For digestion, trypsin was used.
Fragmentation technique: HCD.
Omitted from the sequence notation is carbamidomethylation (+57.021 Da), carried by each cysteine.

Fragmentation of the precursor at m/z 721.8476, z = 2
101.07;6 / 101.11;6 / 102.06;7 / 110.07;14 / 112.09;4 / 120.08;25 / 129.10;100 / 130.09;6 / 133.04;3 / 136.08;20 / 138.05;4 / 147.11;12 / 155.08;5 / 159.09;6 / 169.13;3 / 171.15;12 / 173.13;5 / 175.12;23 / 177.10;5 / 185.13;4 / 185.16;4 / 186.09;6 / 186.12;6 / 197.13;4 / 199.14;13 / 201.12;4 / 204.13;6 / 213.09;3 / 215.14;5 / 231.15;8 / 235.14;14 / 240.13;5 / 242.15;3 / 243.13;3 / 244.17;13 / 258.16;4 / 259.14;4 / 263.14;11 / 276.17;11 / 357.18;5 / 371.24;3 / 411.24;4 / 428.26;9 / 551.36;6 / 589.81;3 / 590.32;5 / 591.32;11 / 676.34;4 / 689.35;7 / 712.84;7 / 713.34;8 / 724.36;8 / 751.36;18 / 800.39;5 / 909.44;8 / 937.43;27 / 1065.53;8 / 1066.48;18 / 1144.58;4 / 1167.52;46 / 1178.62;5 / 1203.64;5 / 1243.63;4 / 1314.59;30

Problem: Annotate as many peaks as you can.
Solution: 175.12 (y1); 371.24 (y3); 428.26 (y4); 591.32 (y5); 751.36 (y6); 937.43 (y7); 1066.48 (y8); 1167.52 (y9); 1314.59 (y10); 276.17 (b2); 411.24 (y4-NH3); 258.16 (b2-H2O); 259.14 (b2-NH3); 101.11 (a1); 712.84 (precursor-H2O 2+); 713.34 (precursor-NH3 2+); 155.08 (GP internal); 169.13 (PV-CO internal); 197.13 (PV internal); 102.06 (imm(E)); 112.09 (imm(R-NH3)); 120.08 (imm(F)); 133.04 (imm(C(cam))); 136.08 (imm(Y)); 159.09 (imm(W))

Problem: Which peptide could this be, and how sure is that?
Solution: KFTEWCYGPVR
Estimated confidence: 99%
Alternatives: none close